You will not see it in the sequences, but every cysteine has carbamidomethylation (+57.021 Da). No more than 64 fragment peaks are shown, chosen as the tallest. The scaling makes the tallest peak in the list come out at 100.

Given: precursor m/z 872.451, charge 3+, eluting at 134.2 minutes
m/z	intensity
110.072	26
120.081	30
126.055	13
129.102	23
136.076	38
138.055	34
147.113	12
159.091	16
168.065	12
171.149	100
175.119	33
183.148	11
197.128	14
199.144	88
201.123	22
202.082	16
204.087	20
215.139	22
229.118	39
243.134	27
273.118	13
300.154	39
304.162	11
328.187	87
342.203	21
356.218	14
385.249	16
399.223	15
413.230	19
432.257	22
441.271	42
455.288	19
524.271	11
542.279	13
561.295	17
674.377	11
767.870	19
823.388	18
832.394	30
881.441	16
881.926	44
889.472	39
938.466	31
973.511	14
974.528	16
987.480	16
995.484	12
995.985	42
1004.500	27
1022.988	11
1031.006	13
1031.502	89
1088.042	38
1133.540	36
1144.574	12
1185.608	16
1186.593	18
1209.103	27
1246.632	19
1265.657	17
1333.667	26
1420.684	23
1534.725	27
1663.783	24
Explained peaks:
y1 +R 175.119
y2 +E 304.162
y3 +K 432.257
y4 +E 561.295
y5 +I 674.377
y7 +SQ 889.472
y8 +D 1004.500
y9 +E 1133.540
y10 +L 1246.632
y11 +S 1333.667
y12 +S 1420.684
y13 +N 1534.725
y13²⁺ 767.870
y14 +Q[Deamidated] 1663.783
y14²⁺ 832.394
y15²⁺ +V 881.926
y16²⁺ +I 938.466
y17²⁺ +D 995.985
y18²⁺ +A 1031.502
y19²⁺ +L 1088.042
y20²⁺ +L 1144.574
y21²⁺ +E 1209.103
b2 +VV 199.144
b3 +E 328.187
b4 +L 441.271
y8-NH3 987.480
y14-H2O²⁺ 823.388
y18-NH3²⁺ 1022.988
b12-NH3 1265.657
a2 171.149
internal SL 201.123
internal NS 202.082
internal EL-CO 215.139
internal VE 229.118
internal EL 243.134
internal LAD 300.154
internal VEL 342.203
internal ELL 356.218
internal ADIV 399.223
internal VELL 455.288
Assignment: VVELLADIVQ[Deamidated]NSSLEDSQIEKER
Probability correct: 0.98
Other candidates: none close
Elemental formula: C111H187N29O43; Monoisotopic mass: 2614.3338 Da; Intensity explained: 75%; Source protein: Cytochrome b-c1 complex subunit 1, mitochondrial (Uqcrc1, Q9CZ13); Residues: 143-165; Organism: Mus musculus; Residues the ladder does not order: S17-Q18

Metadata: The sample derives from Mus musculus. Conditions of this sample: genotype: wild type; material: kidney; extract: integral membrane fraction (carbonate-extracted); time: adult. Enzyme: trypsin.